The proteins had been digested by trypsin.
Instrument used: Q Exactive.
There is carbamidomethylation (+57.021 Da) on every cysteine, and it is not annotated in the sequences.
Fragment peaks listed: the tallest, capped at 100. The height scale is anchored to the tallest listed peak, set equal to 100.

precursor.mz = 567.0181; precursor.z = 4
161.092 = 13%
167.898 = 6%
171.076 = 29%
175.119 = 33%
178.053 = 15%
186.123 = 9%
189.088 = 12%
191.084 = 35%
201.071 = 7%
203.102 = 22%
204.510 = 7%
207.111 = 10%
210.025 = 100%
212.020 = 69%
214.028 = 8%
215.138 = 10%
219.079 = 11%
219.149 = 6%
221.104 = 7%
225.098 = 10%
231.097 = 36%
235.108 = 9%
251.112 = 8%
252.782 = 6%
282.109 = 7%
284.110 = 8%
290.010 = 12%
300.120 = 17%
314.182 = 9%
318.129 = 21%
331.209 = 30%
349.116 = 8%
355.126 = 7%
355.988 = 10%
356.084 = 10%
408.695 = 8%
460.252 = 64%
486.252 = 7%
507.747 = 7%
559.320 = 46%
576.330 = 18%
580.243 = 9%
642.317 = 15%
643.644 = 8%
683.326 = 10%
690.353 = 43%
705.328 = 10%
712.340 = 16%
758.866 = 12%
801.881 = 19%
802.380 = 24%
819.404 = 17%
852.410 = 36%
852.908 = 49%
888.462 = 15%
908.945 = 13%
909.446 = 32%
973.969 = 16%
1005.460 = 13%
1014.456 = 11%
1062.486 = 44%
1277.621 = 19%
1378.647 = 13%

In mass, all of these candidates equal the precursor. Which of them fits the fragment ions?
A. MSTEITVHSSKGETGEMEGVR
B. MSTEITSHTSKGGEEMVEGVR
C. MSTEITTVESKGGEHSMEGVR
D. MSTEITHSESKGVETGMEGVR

B - MSTEITSHTSKGGEEMVEGVR. b and y ions that find a matching peak: 7 for A, 14 for B, 7 for C and 9 for D.

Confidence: 0.99
Fragment matches: y1+ +R (175.12), y3+ +GV (331.21), y4+ +E (460.25), y5+ +V (559.32), y6+ +M (690.35), y7+ +E (819.40), y9+ +GE (1005.46), y10+ +G (1062.49), y12+ +SK (1277.62), y13+ +T (1378.65), y15++ +SH (801.88), y16++ +T (852.41), y17++ +I (908.95), b2+ +MS (219.08), y3-NH3+ (314.18), y7-NH3+ (802.38), b2-H2O+ (201.07), a2+ (191.08), STE-H2O internal (300.12), STE internal (318.13), y16++ isotope (852.91)